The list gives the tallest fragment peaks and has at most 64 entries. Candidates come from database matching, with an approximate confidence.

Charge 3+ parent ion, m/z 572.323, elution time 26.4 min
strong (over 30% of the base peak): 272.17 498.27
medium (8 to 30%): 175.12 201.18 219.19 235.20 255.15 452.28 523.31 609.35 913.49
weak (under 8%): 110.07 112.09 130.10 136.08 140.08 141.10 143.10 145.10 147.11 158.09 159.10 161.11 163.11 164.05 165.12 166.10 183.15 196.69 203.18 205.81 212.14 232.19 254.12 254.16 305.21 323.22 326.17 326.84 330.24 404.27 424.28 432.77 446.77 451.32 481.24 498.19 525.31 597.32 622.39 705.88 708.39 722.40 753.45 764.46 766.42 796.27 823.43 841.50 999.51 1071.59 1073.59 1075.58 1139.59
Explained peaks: 175.12 (y_1 +R), 272.17 (y_2 +P), 498.27 (y_4 +PE), 823.43 (y_7 +PLD), 452.28 (b_1 +(+304.21)-F), 523.31 (b_2 +A), 622.39 (b_3 +V), 446.77 (b_5^2 +NR), 609.35 (b_8^2 +PLD), 722.40 (b_10^2 +PE), 158.09 (y_1-NH3), 254.16 (y_2-H2O), 255.15 (y_2-NH3), 481.24 (y_4-NH3), 424.28 (a_1), 326.17 (internal PLD), 112.09 (imm R-NH3), 305.21 (intact tag)
Possible sequences:
* (+304.21)-FAVNRPLDPEPR | firm, 99%
Molecular formula: C70[13C]7H123N22[15N]O21
Theoretical neutral mass: 1713.9469 Da
Bond coverage: 7 of 11

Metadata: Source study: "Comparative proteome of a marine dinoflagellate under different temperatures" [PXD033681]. Species: Prorocentrum donghaiense. Conditions of this sample: material: cells; medium: K medium in filtered seawater (30 psu); itraq mix: 19, 22, 25 and 28 °C, two biological replicates each. The proteins underwent trypsin digestion. Acquired on Q Exactive with HCD.